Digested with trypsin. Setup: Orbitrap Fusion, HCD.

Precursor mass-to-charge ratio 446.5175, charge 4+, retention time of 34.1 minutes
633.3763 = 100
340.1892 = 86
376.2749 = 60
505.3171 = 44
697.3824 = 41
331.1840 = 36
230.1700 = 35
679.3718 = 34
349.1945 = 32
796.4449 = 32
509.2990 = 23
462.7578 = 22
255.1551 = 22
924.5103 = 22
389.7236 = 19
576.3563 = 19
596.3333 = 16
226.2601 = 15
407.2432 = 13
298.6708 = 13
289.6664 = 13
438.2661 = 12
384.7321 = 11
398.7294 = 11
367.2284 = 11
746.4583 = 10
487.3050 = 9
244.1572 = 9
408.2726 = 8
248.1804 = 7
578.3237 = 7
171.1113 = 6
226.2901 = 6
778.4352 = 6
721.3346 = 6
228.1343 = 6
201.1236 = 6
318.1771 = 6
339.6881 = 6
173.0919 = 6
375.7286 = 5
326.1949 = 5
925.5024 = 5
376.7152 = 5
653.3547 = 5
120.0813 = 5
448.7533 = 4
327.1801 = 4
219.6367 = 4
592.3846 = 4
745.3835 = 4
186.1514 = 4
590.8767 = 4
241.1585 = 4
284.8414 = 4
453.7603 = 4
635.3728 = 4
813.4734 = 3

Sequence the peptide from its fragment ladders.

Neutral precursor mass: 1782.041 Da, from m/z 446.5175 at charge 4+.

In the y series, reading runs from the C-terminus and begins at water plus a proton (19.018):
y1 376.2749: +357.2571 = K(+229.16)
y2 505.3171: +129.0422 = E
y3 576.3563: +71.0392 = A
y4 633.3763: +57.0200 = G
y5 746.4583: +113.0820 = L/I
Beyond the last y ion, up to the whole peptide (MH+): 1036.59 = an open gap

b ladder from the N-terminus, baseline proton = 1.007:
b1 367.2284: +366.2211 = H with the terminal +229.16
b2 438.2661: +71.0377 = A
b3 509.2990: +71.0329 = A
b4 596.3333: +87.0343 = S
b5 697.3824: +101.0491 = T
b6 796.4449: +99.0625 = V
b7 924.5103: +128.0654 = Q

Joining the ladders at b 924.5103 and y 746.4583: 113.09 = L/I

The matched peptide reads (+229.16)-HAASTVQILGAEK(+229.16) and has a calculated mass of 1782.041 Da. The masses do not tell L from I, so that choice is not read from the ladders.

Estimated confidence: 0.99
Fragment assignments:
m/z 633.3763: y4
m/z 340.1892: b5-H2O++
m/z 376.2749: y1
m/z 505.3171: y2
m/z 697.3824: b5
m/z 230.1700: cleaved tag
m/z 679.3718: b5-H2O
m/z 349.1945: b5++
m/z 796.4449: b6
m/z 509.2990: b3
m/z 462.7578: b7++
m/z 255.1551: b3++
m/z 924.5103: b7
m/z 389.7236: b6-H2O++
m/z 576.3563: y3
m/z 596.3333: b4
m/z 298.6708: b4++
m/z 289.6664: b4-H2O++
m/z 438.2661: b2
m/z 398.7294: b6++
m/z 367.2284: b1
m/z 746.4583: y5
m/z 487.3050: y2-H2O
m/z 244.1572: y2-H2O++
m/z 578.3237: b4-H2O
m/z 171.1113: int(LG)
m/z 778.4352: b6-H2O
m/z 228.1343: int(VQ)
m/z 201.1236: int(TV)
m/z 219.6367: b2++